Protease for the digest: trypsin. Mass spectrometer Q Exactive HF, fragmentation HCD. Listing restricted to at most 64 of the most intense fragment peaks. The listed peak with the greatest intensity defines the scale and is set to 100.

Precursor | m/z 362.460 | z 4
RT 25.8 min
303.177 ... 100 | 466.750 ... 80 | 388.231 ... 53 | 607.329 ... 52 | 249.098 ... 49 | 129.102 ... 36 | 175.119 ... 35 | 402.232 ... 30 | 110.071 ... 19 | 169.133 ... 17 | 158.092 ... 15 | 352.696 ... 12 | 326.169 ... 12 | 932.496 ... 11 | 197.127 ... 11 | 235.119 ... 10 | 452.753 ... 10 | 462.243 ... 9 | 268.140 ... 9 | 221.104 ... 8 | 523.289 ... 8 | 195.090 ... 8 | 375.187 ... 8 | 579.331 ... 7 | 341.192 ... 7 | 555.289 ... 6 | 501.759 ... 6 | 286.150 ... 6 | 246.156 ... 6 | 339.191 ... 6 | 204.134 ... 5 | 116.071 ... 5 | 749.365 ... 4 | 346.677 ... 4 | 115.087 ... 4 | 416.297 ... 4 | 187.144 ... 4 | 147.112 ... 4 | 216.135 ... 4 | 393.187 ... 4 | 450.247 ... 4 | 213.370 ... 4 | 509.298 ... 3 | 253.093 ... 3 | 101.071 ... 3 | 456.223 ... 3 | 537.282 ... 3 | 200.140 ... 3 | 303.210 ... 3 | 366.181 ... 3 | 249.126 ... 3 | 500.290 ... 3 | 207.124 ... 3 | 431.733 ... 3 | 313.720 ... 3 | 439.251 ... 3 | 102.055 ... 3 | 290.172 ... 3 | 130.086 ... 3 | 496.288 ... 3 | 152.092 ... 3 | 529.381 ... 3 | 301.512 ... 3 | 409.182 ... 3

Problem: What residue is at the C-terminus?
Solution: That is arginine (R).

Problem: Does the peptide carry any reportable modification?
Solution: The answer is no.

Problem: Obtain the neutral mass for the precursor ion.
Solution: From (m/z − 1.00728) × 4 we get 1445.811 Da.

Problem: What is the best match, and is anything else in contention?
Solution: ALREHPVEIVGAR, probability 99%

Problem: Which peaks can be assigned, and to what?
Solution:
175.12: y1
246.16: y2
303.18: y3
152.09: y3^2+
607.33: b5
352.70: b6^2+
402.23: b7^2+
932.50: b8
466.75: b8^2+
523.29: b9^2+
158.09: y1-17
286.15: y3-17
169.13: int. PV-28
197.13: int. PV
207.12: int. HP-28
235.12: int. HP
326.17: int. PVE
439.25: int. PVEI
102.06: imm(E)
110.07: imm(H)

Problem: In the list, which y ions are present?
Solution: y1, y2 and y3.